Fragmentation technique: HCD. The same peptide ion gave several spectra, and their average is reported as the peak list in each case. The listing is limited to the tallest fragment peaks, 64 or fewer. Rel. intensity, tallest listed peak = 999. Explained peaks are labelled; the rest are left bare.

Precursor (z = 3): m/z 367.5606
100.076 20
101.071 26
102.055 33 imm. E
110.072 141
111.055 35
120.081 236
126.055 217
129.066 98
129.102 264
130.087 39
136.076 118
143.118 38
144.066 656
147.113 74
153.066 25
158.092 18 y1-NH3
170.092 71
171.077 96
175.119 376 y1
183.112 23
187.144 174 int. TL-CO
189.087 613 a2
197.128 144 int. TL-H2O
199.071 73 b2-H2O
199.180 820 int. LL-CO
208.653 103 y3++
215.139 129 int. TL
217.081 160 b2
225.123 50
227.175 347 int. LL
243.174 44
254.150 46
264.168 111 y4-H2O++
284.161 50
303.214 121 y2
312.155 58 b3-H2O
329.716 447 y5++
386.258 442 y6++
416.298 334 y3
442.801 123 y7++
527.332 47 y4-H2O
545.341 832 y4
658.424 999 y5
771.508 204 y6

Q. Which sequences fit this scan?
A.
  DTLLLELKR 0.99